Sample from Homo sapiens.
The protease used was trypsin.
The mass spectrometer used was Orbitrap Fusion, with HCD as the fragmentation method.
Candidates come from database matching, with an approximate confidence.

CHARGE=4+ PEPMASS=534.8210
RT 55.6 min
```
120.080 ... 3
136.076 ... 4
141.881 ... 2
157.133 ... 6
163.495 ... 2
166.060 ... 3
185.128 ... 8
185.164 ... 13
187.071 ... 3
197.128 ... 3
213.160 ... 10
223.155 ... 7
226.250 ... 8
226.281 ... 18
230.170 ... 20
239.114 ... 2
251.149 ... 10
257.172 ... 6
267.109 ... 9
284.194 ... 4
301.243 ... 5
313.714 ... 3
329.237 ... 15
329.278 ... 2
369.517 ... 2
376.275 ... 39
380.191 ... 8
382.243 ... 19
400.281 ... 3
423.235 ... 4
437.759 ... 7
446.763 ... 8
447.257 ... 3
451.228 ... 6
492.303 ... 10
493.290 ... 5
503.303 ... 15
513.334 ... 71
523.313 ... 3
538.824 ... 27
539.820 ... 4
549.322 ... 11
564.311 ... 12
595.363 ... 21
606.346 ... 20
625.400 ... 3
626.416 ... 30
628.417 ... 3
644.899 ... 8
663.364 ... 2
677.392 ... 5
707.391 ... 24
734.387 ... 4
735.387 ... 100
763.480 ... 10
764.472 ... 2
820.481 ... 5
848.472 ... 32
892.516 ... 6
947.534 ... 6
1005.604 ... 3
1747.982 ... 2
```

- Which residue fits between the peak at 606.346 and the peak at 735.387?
  The spacing of 129.041 matches glutamate (E), whose residue mass is 129.043.

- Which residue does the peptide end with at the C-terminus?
  Lysine, K.

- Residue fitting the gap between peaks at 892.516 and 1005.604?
  Spacing 113.088 -> leucine or isoleucine (L/I), residue mass 113.084.

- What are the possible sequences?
  [+229.1629]-VYGGEIVLALEHLHK[+229.1629] (almost certain)

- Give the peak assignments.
  b5 at 735.387, y2 at 513.334, y1 at 376.275, b6 at 848.472, y3 at 626.416, y7^2 at 538.824, a5 at 707.391, y8^2 at 595.363, intact tag at 230.170, b4 at 606.346, y4^2 at 382.243, y6^2 at 503.303, b1 at 329.237, IV-CO internal at 185.164, b3 at 549.322, y4 at 763.480, HL internal at 251.149, IV internal at 213.160, b2 at 492.303, EH internal at 267.109, LA internal at 185.128, y5^2 at 446.763, y9^2 at 644.899, LEH internal at 380.191, HL-CO internal at 223.155, y5-H2O^2 at 437.759, b7 at 947.534, y2^2 at 257.172, ALEH internal at 451.228, y5 at 892.516, LA-CO internal at 157.133, a1 at 301.243, a6 at 820.481, VLA internal at 284.194, Y immonium at 136.076, y6 at 1005.604, GE internal at 187.071, y3^2 at 313.714, EH-CO internal at 239.114

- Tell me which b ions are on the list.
  b1, b2, b3, b4, b5, b6 and b7.

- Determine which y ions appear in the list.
  y1, y2, y3, y4, y5, y6, y7, y8 and y9.